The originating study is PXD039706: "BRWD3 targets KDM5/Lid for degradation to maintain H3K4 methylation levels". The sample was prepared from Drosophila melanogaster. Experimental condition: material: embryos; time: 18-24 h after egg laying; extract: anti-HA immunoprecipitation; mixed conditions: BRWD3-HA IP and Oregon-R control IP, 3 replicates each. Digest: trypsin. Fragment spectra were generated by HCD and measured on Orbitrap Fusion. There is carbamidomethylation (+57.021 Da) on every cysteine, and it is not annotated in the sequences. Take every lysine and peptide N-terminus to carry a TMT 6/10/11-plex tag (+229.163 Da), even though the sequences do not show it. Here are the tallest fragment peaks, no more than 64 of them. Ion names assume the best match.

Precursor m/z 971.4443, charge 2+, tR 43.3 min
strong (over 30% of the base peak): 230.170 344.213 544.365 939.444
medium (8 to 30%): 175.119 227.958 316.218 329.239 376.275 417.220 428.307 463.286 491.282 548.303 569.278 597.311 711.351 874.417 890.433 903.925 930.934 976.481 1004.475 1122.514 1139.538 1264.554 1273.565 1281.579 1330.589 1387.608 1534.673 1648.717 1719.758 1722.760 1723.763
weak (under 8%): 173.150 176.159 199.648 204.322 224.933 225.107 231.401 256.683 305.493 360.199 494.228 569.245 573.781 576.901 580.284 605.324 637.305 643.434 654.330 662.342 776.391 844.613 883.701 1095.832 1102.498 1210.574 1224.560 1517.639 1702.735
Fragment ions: y1+ (175.119), y3+ (360.199), y4+ (417.220), b1+ (344.213), b2+ (491.282), b3+ (548.303), b4+ (605.324), b5+ (662.342), b6+ (776.391), b7+ (890.433), b8+ (1004.475), b10+ (1224.560), b11+ (1281.579), y6-CH4SO+ (597.311), y7-CH4SO+ (654.330), y8-CH4SO+ (711.351), y9-CH4SO+ (874.417), y11-CH4SO+ (1102.498), y13-CH4SO+ (1273.565), y14-CH4SO+ (1330.589), y15-CH4SO+ (1387.608), y16-CH4SO+ (1534.673), b11-NH3+ (1264.554), a1+ (316.218), a2+ (463.286), a8+ (976.481), precursor-CH4SO++ (939.444), tag ion (230.170)
Possible identities:
- NFGGGNNNYGGPM[Oxidation]GANR | 99%
Modifications: oxidation on M13; Elemental formula: C77[13C]4H121N26[15N]O27S; Monoisotopic mass: 1940.8750 Da; Precursor error: -0.5 ppm; Share of listed intensity explained: 54%; Bonds covered: 13 of 16; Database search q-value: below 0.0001; Precursor neutral mass: 1940.874 Da